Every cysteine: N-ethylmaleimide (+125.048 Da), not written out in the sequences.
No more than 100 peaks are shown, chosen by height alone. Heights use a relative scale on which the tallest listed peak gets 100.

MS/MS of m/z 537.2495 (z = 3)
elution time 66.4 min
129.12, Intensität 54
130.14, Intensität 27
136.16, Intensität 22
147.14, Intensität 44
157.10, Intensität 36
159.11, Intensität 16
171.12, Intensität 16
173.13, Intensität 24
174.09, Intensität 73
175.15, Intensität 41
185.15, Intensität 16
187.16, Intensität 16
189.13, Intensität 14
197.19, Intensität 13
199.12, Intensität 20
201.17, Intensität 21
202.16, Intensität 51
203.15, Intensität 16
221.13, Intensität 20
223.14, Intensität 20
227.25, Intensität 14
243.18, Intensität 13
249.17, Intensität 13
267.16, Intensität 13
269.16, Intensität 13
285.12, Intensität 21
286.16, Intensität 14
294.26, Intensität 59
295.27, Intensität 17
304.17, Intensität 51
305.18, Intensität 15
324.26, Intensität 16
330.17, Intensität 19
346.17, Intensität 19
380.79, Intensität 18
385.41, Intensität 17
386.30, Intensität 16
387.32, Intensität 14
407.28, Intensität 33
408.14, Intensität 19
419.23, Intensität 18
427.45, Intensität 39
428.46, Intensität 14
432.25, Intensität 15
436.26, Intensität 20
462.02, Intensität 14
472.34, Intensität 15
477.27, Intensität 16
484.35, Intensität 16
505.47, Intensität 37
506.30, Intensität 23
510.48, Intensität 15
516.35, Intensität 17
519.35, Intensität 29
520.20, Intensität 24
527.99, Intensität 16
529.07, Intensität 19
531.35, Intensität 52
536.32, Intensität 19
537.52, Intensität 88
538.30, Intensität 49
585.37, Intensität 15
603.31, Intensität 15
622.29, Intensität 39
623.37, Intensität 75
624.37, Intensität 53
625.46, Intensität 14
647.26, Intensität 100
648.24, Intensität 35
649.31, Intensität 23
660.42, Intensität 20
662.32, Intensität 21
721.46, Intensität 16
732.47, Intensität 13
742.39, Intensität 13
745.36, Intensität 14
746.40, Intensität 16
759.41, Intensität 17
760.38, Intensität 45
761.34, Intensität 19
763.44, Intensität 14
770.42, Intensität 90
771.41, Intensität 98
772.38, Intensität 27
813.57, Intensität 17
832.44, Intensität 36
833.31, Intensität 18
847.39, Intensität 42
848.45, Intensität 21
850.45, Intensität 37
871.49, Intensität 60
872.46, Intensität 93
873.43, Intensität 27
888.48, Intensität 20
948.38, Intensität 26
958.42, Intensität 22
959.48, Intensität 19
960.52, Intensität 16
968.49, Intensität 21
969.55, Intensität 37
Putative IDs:
1) KPASFMTSICDER: 99%
Elemental formula: C68H108N18O23S2; Theoretical neutral mass: 1608.7276 Da; Matched intensity: 21%; Precursor neutral mass: 1608.727 Da
Identified fragments: y4 at 647.26; b5 at 531.35; y2 at 304.17; y5 at 760.38; y6 at 847.39; y1 at 175.15; b8 at 850.45; y1-H2O at 157.10; y4 iso1 at 648.24; y7 at 948.38; b6 at 662.32; y6 iso1 at 848.45; y5 iso1 at 761.34; y3 at 419.23; b7 at 763.44; b7-H2O at 745.36; y5-H2O at 742.39

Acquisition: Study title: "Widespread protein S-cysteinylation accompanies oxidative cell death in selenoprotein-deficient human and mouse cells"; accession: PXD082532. Species listed for the study: Homo sapiens and Mus musculus. Sample details: extract: in-gel tryptic digest. Cleavage enzyme: trypsin. Fragmentation: HCD; instrument: Orbitrap Fusion Lumos. Fragment tolerance: 0.5 m/z.